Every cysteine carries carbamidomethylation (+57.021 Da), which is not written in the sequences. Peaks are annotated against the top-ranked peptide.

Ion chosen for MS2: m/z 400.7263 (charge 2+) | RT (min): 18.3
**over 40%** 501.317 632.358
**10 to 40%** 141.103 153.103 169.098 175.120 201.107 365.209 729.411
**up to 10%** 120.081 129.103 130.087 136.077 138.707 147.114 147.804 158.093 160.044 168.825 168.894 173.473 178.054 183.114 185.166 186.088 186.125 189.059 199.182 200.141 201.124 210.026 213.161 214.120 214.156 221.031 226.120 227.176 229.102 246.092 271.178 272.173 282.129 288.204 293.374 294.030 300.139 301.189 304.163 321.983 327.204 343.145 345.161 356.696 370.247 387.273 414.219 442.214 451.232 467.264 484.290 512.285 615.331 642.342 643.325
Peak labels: y5 632.358 | y4 501.317 | y6²⁺ 365.209 | y1 175.120 | int(PM-CO) 201.107 | a2 141.103 | y6 729.411 | b2 169.098 | y3 387.273 | y2-NH3 271.178 | int(PM) 229.102 | y2 288.204 | y4-NH3 484.290 | int(MN) 246.092 | int(MNV) 345.161 | int(PMN) 343.145 | int(VL-CO) 185.166 | y1-NH3 158.093 | y5-NH3 615.331 | int(VL) 213.161 | int(PMNV) 442.214 | int(NV) 214.120 | y6-NH3²⁺ 356.696 | int(NV-CO) 186.125 | b3-H2O 282.129 | y3-NH3 370.247 | int(NVL) 327.204 | b3 300.139
Ranking:
- APMNVLR - 99%
Molecular formula: C34H61N11O9S
Calculated monoisotopic mass: 799.4374 Da
Error: +0.8 ppm
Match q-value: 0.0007
From protein: Heptaheme protein (KsCSTR_28150, Q1Q0T8)
Species: Kuenenia stuttgartiensis
Measured neutral mass: 799.438 Da
Order taken from the database: none

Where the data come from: Sample species: Candidatus Kuenenia stuttgartensis. Conditions of this sample: run type: fraction series; strain: CSTR1; material: cell extract; extract: size exclusion fraction F4 (0.5 mL); fraction: F4. The digestion used trypsin. Recorded with HCD fragmentation (instrument: Orbitrap Fusion).